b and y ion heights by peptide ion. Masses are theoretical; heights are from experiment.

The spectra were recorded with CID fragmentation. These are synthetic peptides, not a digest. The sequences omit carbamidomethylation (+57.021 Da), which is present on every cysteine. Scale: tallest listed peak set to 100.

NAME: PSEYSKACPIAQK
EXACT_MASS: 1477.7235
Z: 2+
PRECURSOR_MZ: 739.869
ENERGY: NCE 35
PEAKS
[275.171,7.6] [y2+] [314.135,20.5] [b3+] [346.208,33.2] [y3+] [382.185,1.1] [b7++]
[458.258,1.2] [y8++] [459.293,8.0] [y4+] [462.200,1.2] [b8++] [477.198,27.3] [b4+]
[501.774,6.0] [y9++] [556.345,82.2] [y5+] [564.230,12.2] [b5+] [567.268,5.6] [b10++]
[583.305,19.2] [y10++] [602.787,8.7] [b11++] [647.827,35.6] [y11++] [666.816,13.7] [b12++]
[691.343,50.6] [y12++] [692.325,48.4] [b6+] [716.376,62.1] [y6+] [763.362,24.4] [b7+]
[787.413,100.0] [y7+] [915.508,43.2] [y8+] [923.393,50.8] [b8+] [1002.540,66.3] [y9+]
[1020.445,4.4] [b9+] [1133.530,41.3] [b10+] [1165.603,34.7] [y10+] [1204.567,36.0] [b11+]
[1294.646,5.0] [y11+] [1332.625,16.0] [b12+] [1381.678,3.4] [y12+]

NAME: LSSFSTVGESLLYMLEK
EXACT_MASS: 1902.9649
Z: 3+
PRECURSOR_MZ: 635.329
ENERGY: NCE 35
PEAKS
[195.123,3.8] [y3++] [201.123,2.4] [b2+] [276.155,21.8] [y2+] [288.155,9.4] [b3+]
[342.175,10.2] [y5++] [389.239,26.6] [y3+] [398.717,11.3] [y6++] [435.224,8.4] [b4+]
[455.259,11.5] [y7++] [498.775,11.0] [y8++] [520.280,39.6] [y4+] [522.256,22.0] [b5+]
[563.297,11.0] [y9++] [591.807,28.5] [y10++] [641.342,2.6] [y11++] [683.343,100.0] [y5+]
[722.372,8.2] [b7+] [735.381,10.9] [y13++] [779.393,10.0] [b8+] [796.427,79.0] [y6+]
[908.436,6.4] [b9+] [909.511,17.1] [y7+] [995.468,6.0] [b10+] [996.543,11.1] [y8+]
[1108.552,6.7] [b11+] [1125.586,1.4] [y9+] [1182.608,0.8] [y10+] [1221.636,0.5] [b12+]
[1281.676,2.1] [y11+] [1515.740,0.5] [b14+]

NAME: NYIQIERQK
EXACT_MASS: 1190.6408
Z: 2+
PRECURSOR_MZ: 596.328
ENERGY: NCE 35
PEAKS
[275.171,5.4] [y2+] [278.114,25.6] [b2+] [337.203,0.6] [y5++] [391.198,54.9] [b3+]
[401.233,4.6] [y6++] [431.272,45.2] [y3+] [457.775,67.2] [y7++] [459.246,3.1] [b7++]
[519.256,9.7] [b4+] [539.306,29.5] [y8++] [560.315,39.7] [y4+] [632.340,10.2] [b5+]
[673.399,49.5] [y5+] [761.383,9.1] [b6+] [801.458,100.0] [y6+] [914.542,53.5] [y7+]
[917.484,20.7] [b7+] [1045.542,20.0] [b8+] [1077.605,0.2] [y8+]

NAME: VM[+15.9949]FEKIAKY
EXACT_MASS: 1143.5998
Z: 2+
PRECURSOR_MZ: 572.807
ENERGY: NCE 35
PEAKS
[182.081,4.9] [y1+] [247.111,28.4] [b2+] [310.176,17.2] [y2+] [326.162,0.7] [b5++]
[376.221,1.9] [y6++] [381.213,11.2] [y3+] [382.704,1.6] [b6++] [394.180,8.2] [b3+]
[418.223,0.8] [b7++] [449.755,7.7] [y7++] [482.270,100.0] [b8++] [494.297,9.9] [y4+]
[523.222,54.1] [b4+] [523.273,54.1] [y8++] [622.392,16.5] [y5+] [651.317,4.6] [b5+]
[751.435,11.4] [y6+] [764.401,20.4] [b6+] [835.438,61.0] [b7+] [898.503,67.3] [y7+]
[963.533,8.8] [b8+] [1045.539,1.7] [y8+]

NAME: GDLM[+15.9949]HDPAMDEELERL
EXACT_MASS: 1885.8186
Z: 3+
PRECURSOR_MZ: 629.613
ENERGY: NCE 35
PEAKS
[209.126,0.2] [y3++] [265.668,1.0] [y4++] [285.621,1.7] [b5++] [286.140,7.2] [b3+]
[288.203,23.9] [y2+] [330.190,2.4] [y5++] [343.134,3.0] [b6++] [394.711,4.2] [y6++]
[417.246,65.8] [y3+] [427.179,26.3] [b8++] [433.175,2.5] [b4+] [452.225,14.3] [y7++]
[492.699,44.8] [b9++] [530.330,92.0] [y4+] [550.213,62.0] [b10++] [553.263,4.0] [y9++]
[570.234,6.4] [b5+] [601.790,30.3] [y10++] [614.734,100.0] [b11++] [659.303,79.6] [y11++]
[659.372,79.6] [y5+] [679.255,83.3] [b12++] [685.261,13.1] [b6+] [727.833,5.8] [y12++]
[735.797,56.1] [b13++] [782.314,3.8] [b7+] [788.415,23.7] [y6+] [800.319,25.4] [b14++]
[801.350,20.1] [y13++] [853.351,23.8] [b8+] [857.892,8.2] [y14++] [903.442,52.1] [y7+]
[915.406,5.8] [y15++] [984.391,21.9] [b9+] [1034.482,6.2] [y8+] [1099.418,6.8] [b10+]
[1105.519,0.6] [y9+] [1202.572,0.1] [y10+] [1228.461,3.4] [b11+] [1357.504,1.1] [b12+]
[1599.630,0.2] [b14+]

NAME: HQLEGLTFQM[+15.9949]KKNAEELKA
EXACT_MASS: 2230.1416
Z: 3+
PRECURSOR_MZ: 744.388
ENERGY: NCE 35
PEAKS
[218.150,2.0] [y2+] [266.125,9.5] [b2+] [283.140,0.6] [b5++] [295.163,0.3] [y5++]
[331.234,7.3] [y3+] [379.209,3.1] [b3+] [390.206,1.1] [b7++] [451.751,1.3] [y8++]
[460.277,2.0] [y4+] [508.251,6.0] [b4+] [565.273,2.4] [b5+] [589.316,4.9] [y10++]
[589.319,4.9] [y5+] [601.287,3.4] [b10++] [653.345,5.0] [y11++] [660.356,10.3] [y6+]
[678.357,10.9] [b6+] [729.382,7.5] [b12++] [774.399,7.7] [y7+] [777.403,5.2] [y13++]
[779.405,5.5] [b7+] [786.404,5.4] [b13++] [821.922,6.1] [b14++] [833.945,4.0] [y14++]
[862.456,14.6] [y15++] [886.443,14.5] [b15++] [902.494,8.1] [y8+] [926.977,14.6] [y16++]
[950.965,41.0] [b16++] [983.519,100.0] [y17++] [1007.507,45.8] [b17++] [1030.589,4.4] [y9+]
[1047.549,41.9] [y18++] [1054.532,4.1] [b9+] [1071.554,2.8] [b18++] [1177.625,1.3] [y10+]
[1201.567,2.3] [b10+] [1305.683,0.7] [y11+] [1329.662,1.6] [b11+] [1452.752,0.3] [y12+]
[1553.799,0.1] [y13+] [1571.800,0.3] [b13+]

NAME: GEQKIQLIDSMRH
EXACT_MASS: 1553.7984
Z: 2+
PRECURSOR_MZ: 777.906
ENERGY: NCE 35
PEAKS
[312.178,6.6] [y2+] [315.130,8.3] [b3+] [399.229,1.2] [b7++] [436.226,1.4] [y7++]
[443.218,15.6] [y3+] [443.225,15.6] [b4+] [500.256,1.2] [y8++] [530.250,100.0] [y4+]
[556.309,50.4] [b5+] [620.845,12.8] [y10++] [622.321,9.0] [b11++] [645.277,62.1] [y5+]
[684.874,72.7] [y11++] [700.372,68.9] [b12++] [749.396,97.6] [y12++] [758.361,43.6] [y6+]
[797.452,7.8] [b7+] [871.445,42.9] [y7+] [910.536,41.0] [b8+] [999.504,60.9] [y8+]
[1025.563,64.9] [b9+] [1112.588,51.6] [y9+] [1112.595,51.6] [b10+] [1240.683,5.8] [y10+]
[1243.635,9.1] [b11+] [1368.742,1.1] [y11+] [1399.736,42.8] [b12+]

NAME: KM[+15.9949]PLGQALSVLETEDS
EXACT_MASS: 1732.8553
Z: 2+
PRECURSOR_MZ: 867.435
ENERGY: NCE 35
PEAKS
[276.138,1.3] [b2+] [350.119,1.5] [y3+] [373.190,1.4] [b3+] [428.241,0.8] [b8++]
[451.167,7.1] [y4+] [471.758,1.6] [b9++] [486.274,3.3] [b4+] [521.292,2.5] [b10++]
[543.296,5.4] [b5+] [580.210,9.5] [y5+] [642.355,8.3] [b12++] [671.354,10.4] [b6+]
[693.294,21.1] [y6+] [742.392,10.2] [b7+] [757.400,14.3] [b14++] [792.362,13.1] [y7+]
[814.914,100.0] [b15++] [855.476,28.7] [b8+] [879.394,4.6] [y8+] [942.508,7.6] [b9+]
[992.478,8.2] [y9+] [1041.576,24.2] [b10+] [1063.515,5.7] [y10+] [1154.660,21.9] [b11+]
[1191.574,5.1] [y11+] [1248.595,4.2] [y12+] [1283.703,23.0] [b12+] [1361.679,1.0] [y13+]
[1384.750,4.7] [b13+] [1458.732,7.6] [y14+] [1513.793,0.7] [b14+] [1605.768,1.4] [y15+]

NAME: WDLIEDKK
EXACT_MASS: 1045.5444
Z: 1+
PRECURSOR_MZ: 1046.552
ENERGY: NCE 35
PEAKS
[302.114,5.5] [b2+] [390.235,9.9] [y3+] [415.198,29.2] [b3+] [519.277,13.0] [y4+]
[528.282,18.6] [b4+] [632.361,8.5] [y5+] [657.324,15.6] [b5+] [745.445,100.0] [y6+]
[772.351,50.9] [b6+] [860.472,2.7] [y7+] [900.446,42.5] [b7+]

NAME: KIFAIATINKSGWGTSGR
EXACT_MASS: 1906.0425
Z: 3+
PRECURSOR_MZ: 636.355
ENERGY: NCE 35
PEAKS
[195.131,0.4] [b3++] [232.140,0.6] [y2+] [239.124,0.2] [y5++] [242.186,3.8] [b2+]
[287.192,2.1] [b5++] [319.172,1.1] [y3+] [332.164,1.8] [y6++] [373.234,1.6] [b7++]
[389.255,3.7] [b3+] [404.191,1.4] [y8++] [420.220,2.9] [y4+] [460.292,3.0] [b4+]
[468.238,5.2] [y9++] [477.242,15.8] [y5+] [525.260,8.1] [y10++] [573.376,15.7] [b5+]
[594.361,6.8] [b11++] [632.326,0.1] [y12++] [644.413,5.6] [b6+] [663.321,7.6] [y6+]
[667.844,25.8] [y13++] [715.911,6.9] [b13++] [720.342,14.7] [y7+] [724.386,10.6] [y14++]
[744.422,1.9] [b14++] [745.461,6.7] [b7+] [759.905,24.2] [y15++] [794.946,2.9] [b15++]
[807.374,20.2] [y8+] [833.439,68.8] [y16++] [838.462,0.9] [b16++] [858.545,10.4] [b8+]
[889.981,100.0] [y17++] [935.469,3.5] [y9+] [972.588,2.9] [b9+] [1049.512,5.0] [y10+]
[1100.683,2.0] [b10+] [1162.596,0.6] [y11+] [1187.715,0.3] [b11+] [1244.736,0.6] [b12+]
[1263.644,0.9] [y12+] [1334.681,0.2] [y13+] [1588.885,0.2] [b15+]

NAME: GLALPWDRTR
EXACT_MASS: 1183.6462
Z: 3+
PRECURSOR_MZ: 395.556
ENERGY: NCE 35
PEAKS
[138.587,0.1] [y2++] [171.113,55.4] [b2+] [175.119,0.6] [y1+] [216.638,0.6] [y3++]
[242.150,19.4] [b3+] [274.151,0.1] [y4++] [276.167,0.3] [y2+] [355.234,18.3] [b4+]
[367.191,2.6] [y5++] [415.717,100.0] [y6++] [432.268,1.4] [y3+] [452.287,0.4] [b5+]
[472.259,48.4] [y7++] [505.775,0.4] [b9++] [507.778,12.8] [y8++] [547.295,0.1] [y4+]
[638.366,0.1] [b6+] [753.393,0.1] [b7+] [830.427,0.1] [y6+] [943.511,0.1] [y7+]

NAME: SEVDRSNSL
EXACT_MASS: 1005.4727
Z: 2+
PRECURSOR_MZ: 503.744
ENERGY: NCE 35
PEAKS
[217.082,66.8] [b2+] [219.134,22.4] [y2+] [294.143,0.5] [b5++] [316.150,16.7] [b3+]
[333.177,2.9] [y3+] [394.680,2.7] [b7++] [395.706,25.5] [y7++] [420.209,12.2] [y4+]
[431.177,6.3] [b4+] [438.196,63.0] [b8++] [460.228,1.8] [y8++] [576.310,8.3] [y5+]
[587.278,14.1] [b5+] [674.310,14.9] [b6+] [691.337,45.6] [y6+] [788.353,36.7] [b7+]
[790.405,100.0] [y7+] [875.385,18.8] [b8+] [919.448,0.4] [y8+]

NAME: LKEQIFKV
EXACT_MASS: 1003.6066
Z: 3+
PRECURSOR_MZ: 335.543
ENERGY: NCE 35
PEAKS
[118.086,2.6] [y1+] [186.118,0.8] [b3++] [197.128,4.3] [y3++] [242.186,11.2] [b2+]
[246.181,7.2] [y2+] [250.147,4.1] [b4++] [253.670,5.4] [y4++] [306.689,13.7] [b5++]
[317.700,1.7] [y5++] [371.229,1.6] [b3+] [380.224,0.5] [b6++] [382.221,6.4] [y6++]
[393.250,74.1] [y3+] [446.269,100.0] [y7++] [499.287,15.5] [b4+] [506.334,12.0] [y4+]
[612.372,1.2] [b5+] [634.392,0.1] [y5+] [759.440,0.5] [b6+] [763.435,0.1] [y6+]